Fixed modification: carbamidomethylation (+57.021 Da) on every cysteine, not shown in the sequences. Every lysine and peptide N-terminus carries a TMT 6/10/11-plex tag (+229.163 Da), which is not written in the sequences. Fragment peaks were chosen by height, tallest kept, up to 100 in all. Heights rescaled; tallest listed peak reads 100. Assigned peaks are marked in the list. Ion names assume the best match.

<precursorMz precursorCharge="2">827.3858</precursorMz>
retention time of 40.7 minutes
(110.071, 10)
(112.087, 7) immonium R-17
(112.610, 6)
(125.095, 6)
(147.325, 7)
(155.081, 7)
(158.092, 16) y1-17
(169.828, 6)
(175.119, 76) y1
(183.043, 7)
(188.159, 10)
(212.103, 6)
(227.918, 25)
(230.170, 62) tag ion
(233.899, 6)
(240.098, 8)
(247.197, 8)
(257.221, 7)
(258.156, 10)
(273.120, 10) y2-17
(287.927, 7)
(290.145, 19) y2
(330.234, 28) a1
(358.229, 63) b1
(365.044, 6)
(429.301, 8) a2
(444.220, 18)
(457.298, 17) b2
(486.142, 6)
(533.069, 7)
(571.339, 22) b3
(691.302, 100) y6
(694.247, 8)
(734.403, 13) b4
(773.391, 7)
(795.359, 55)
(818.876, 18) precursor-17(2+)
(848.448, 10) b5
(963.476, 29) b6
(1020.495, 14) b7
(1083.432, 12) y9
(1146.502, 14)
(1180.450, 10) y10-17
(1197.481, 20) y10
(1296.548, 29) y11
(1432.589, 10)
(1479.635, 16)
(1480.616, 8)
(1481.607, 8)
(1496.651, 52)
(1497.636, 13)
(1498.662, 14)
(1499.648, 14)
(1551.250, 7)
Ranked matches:
* QVNYNDGSQEDR (99%)
Matched intensity: 59%; Bond coverage: 9 of 11; Order not fixed by the main ion series: S8-E10

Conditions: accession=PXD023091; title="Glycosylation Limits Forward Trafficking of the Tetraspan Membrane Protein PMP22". Material from Homo sapiens was analysed. The study asks how N-glycosylation and ER quality control factors limit plasma membrane trafficking of PMP22 and its Charcot-Marie-Tooth disease variants. Myc-tagged wild type, glycosylation-deficient N41Q and unstable L16P PMP22 were expressed in HEK293 cells and co-immunoprecipitated with anti-myc beads; interacting proteins were quantified by TMT 6-plex against mock (untagged) controls. Conditions of this sample: strain: HEK293; material: cell lysate; treatment: anti-myc co-immunoprecipitation (PMP22 bait); extract: anti-myc immunoprecipitate; method: TMT 6-plex, MudPIT LC-MS/MS. The peptides come from proteins digested with trypsin. Fragment ions were generated by HCD.